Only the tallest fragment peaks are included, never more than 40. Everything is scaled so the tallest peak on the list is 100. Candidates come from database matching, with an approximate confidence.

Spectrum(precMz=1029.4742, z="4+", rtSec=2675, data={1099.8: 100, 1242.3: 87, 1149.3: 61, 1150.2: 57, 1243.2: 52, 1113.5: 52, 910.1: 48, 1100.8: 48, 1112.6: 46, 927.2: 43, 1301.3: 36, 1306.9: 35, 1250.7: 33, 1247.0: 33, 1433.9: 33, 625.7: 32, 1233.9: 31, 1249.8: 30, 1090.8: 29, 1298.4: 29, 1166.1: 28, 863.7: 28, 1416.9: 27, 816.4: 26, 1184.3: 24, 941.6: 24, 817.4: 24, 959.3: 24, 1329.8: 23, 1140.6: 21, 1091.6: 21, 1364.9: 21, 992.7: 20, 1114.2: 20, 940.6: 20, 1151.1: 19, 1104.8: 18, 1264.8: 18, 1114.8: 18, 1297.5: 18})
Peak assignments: {"y8": 940.6, "y10 +TA": 1112.6, "y11 +H": 1249.8, "y16²⁺": 927.2, "y19²⁺ +SEE": 1099.8, "y20²⁺ +V": 1149.3, "y21²⁺ +W": 1242.3, "y31³⁺": 1247.0, "y32³⁺ +Y": 1301.3, "b14²⁺": 910.1, "b15²⁺ +V": 959.3, "b21²⁺": 1329.8, "b22²⁺ +A": 1364.9, "b23²⁺ +H": 1433.9, "b29³⁺": 1184.3, "y28³⁺ or b27³⁺": 1113.5}
Peptide call: VN[Deamidated]YKDRSPC[Carbamidomethyl]YGYQWVSEEHEEAHHTAYLVFSPSK 0.35 / VNYKDRSPC[Carbamidomethyl]YGYQ[Deamidated]WVSEEHEEAHHTAYLVFSPSK 0.25 / VNYKDRSPC[Carbamidomethyl]YGYQWVSEEHEEAHHTAYLVFSPSK picked at isotope +1 0.15 / VNYKDR[Deamidated]SPC[Carbamidomethyl]YGYQWVSEEHEEAHHTAYLVFSPSK 0.05

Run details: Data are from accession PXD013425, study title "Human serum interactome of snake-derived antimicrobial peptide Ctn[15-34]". Organism: Homo sapiens. Digestion of the proteins employed trypsin. Fragmentation: CID; instrument: LTQ Orbitrap Velos. MS2 resolution: low (0.5 m/z tolerance).